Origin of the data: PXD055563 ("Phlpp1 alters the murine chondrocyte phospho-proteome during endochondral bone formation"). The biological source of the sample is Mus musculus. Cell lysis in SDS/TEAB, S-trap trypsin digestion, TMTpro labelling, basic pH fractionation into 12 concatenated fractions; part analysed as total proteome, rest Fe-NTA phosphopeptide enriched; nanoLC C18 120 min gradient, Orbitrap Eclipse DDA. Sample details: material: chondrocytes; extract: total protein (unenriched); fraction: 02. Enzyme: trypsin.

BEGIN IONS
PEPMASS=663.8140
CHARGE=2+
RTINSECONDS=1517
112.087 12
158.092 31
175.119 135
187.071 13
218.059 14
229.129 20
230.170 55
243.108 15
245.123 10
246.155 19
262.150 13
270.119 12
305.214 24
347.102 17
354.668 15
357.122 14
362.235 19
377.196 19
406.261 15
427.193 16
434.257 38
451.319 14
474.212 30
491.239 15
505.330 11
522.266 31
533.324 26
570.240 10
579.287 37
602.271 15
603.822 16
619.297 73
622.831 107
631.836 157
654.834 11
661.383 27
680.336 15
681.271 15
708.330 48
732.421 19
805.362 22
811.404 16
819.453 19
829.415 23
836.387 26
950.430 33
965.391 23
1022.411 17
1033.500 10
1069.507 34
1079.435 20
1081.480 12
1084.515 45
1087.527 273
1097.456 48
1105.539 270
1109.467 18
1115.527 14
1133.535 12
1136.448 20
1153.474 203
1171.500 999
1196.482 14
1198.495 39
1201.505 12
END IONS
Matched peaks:
y1+	175.119
y2+	246.155
y3+	377.196
y4+	491.239
y5+	619.297
y7+	805.362
y8+	965.391
b1+	362.235
b2+	522.266
b3+	579.287
b4+	708.330
b5+	836.387
b6+	950.430
b7+	1081.480
y1-NH3+	158.092
y2-NH3+	229.129
y4-NH3+	474.212
y5-NH3+	602.271
a4+	680.336
imm(R-NH3)	112.087
whole tag	305.214
Top hit: [TMTpro]-GC[Carbamidomethyl]GEQNMAR
Estimated probability: 0.99
Formula: C45[13C]7H88N16[15N]2O18S2
Monoisotopic mass: 1325.6141 Da
Intensity explained: 19%
Bond coverage: 8 of 8
Protein match: Alpha-2-macroglobulin (A2M, Q7SIH1)
Residues: 1008-1016
Species: Bos taurus
Neutral mass: 1325.613 Da
Termini: one end was not made by the enzyme